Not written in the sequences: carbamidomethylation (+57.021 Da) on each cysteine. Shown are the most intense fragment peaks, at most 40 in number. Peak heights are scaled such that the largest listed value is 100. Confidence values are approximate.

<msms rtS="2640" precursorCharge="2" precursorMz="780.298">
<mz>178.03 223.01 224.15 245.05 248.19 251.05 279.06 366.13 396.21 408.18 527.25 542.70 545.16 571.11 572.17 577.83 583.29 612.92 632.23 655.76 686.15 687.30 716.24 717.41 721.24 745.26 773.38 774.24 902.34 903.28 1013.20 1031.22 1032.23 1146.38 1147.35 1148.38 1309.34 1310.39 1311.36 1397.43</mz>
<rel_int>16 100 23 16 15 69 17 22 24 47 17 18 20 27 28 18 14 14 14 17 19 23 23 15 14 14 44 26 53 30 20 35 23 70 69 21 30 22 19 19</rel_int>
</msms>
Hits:
1. YSYDEESDYCTK (0.99)
Modified residues: only the fixed ones; Chemical formula: C66H90N14O28S; Calculated mass: 1558.5770 Da; Share of listed intensity explained: 57%; Bond coverage: 9 of 11; Neutral mass: 1558.581 Da; Order taken from the database: Y1-S2, T11-K12
Fragment annotation: 223.01 a2 | 248.19 y2 | 251.05 b2 | 396.21 b3-H2O | 408.18 y3 | 571.11 y4 | 686.15 y5 | 773.38 y6 | 774.24 y6 iso1 | 902.34 y7 | 903.28 y7 iso1 | 1031.22 y8 | 1032.23 y8 iso1 | 1146.38 y9 | 1309.34 y10 | 1310.39 y10 iso1

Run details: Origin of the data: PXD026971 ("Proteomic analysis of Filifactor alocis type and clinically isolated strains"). The sample is from Filifactor alocis. The sample: material: cells; medium: fastidious anaerobe agar; time: 3 days; extract: tryptic digest (PreOmics iST). Protein cleavage by trypsin. Tandem mass spectra were obtained on Orbitrap Fusion by means of HCD fragmentation. MS2 resolution: low (0.5 m/z tolerance).